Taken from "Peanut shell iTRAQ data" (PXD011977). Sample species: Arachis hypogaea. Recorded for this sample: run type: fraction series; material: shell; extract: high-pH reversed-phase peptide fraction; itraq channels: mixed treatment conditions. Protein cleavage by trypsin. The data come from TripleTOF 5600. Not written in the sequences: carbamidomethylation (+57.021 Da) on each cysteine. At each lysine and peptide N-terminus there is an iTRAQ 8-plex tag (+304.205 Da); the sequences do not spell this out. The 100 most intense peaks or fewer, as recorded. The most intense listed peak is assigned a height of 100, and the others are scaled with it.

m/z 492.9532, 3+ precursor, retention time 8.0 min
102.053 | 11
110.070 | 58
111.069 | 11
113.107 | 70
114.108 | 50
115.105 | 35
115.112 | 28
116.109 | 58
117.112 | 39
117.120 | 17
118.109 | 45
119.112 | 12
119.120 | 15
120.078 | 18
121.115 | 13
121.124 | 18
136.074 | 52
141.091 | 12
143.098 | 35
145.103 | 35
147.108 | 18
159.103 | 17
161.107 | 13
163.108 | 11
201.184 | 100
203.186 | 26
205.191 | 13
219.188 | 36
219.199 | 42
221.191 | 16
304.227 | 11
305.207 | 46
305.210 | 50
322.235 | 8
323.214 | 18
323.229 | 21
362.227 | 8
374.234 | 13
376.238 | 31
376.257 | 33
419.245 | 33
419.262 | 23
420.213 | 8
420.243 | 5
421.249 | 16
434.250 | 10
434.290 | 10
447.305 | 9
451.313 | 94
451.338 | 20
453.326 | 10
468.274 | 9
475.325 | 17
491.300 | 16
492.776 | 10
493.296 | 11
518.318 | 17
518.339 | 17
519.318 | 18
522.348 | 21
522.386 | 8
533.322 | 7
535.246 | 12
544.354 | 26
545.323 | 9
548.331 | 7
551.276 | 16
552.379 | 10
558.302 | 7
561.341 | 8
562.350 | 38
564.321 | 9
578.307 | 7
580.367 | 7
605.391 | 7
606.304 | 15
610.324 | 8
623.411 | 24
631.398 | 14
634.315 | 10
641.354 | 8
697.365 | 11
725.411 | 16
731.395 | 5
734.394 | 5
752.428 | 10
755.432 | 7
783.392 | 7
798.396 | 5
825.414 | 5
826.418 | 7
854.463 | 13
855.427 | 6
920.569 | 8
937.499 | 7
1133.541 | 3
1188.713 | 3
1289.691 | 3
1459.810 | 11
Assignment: AVSYETAK
Reliability: confident
Mods: only the fixed ones | Calculated mass: 1475.8445 Da | Mass error: -4.6 ppm | Matched intensity: 37% | Cleavages seen: 7 of 7 | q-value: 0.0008 | Residues the ladder does not order: none
Fragment annotation: 451.31 y(1); 522.35 y(2); 623.41 y(3); 376.26 b(1); 475.33 b(2); 562.35 b(3); 725.41 b(4); 854.46 b(5); 434.29 y(1)-NH3; 605.39 y(3)-H2O; 937.50 b(6)-H2O; 136.07 imm Y; 113.11 reporter; 114.11 reporter; 115.11 reporter; 115.11 reporter; 116.11 reporter; 117.11 reporter; 117.12 reporter; 118.11 reporter; 119.11 reporter; 119.12 reporter; 121.12 reporter